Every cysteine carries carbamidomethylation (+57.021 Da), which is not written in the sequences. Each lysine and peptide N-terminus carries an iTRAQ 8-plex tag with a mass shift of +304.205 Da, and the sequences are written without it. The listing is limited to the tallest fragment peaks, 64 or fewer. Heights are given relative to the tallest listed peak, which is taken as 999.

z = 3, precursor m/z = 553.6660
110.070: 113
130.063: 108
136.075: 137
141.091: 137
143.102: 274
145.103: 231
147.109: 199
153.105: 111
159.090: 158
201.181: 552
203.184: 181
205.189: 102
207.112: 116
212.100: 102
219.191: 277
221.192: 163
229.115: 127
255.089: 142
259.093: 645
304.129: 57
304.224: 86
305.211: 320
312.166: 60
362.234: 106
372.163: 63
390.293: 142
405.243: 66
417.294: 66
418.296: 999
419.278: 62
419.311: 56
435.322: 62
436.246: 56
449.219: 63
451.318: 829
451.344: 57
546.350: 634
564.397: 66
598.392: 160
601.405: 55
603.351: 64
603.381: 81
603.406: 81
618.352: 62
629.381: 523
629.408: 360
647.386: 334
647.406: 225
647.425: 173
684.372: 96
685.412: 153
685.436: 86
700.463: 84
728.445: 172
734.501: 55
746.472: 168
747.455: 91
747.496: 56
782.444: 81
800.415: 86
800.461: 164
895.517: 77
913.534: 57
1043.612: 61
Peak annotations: cleaved tag at 305.211 | b1 at 418.296 | y1 at 451.318 | b2 at 546.350 | y2 at 598.392 | b3-18 at 629.381 | b3 at 647.406 | y3 at 685.412 | b4 at 746.472 | y4-18 at 782.444 | y4 at 800.461 | y5-18 at 895.517 | y5 at 913.534 | b7-18 at 1043.612
Putative IDs:
  LQTVIDSFK (confidence 99%)
Molecular formula: C62[13C]14H127N17[15N]2O21
Source protein: PsbP C-terminal domain-containing protein (Ahy_A04g017221, A0A445DAB3)
Protein's organism: Arachis hypogaea
Neutral mass: 1657.976 Da

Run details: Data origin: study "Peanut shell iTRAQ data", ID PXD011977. The analysed material came from Arachis hypogaea. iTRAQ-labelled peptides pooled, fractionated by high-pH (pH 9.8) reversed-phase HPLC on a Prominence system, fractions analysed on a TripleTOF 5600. Conditions of this sample: run type: fraction series; material: shell; extract: high-pH reversed-phase peptide fraction; itraq channels: mixed treatment conditions. Proteolytic enzyme: trypsin. The instrument in this experiment was TripleTOF 5600.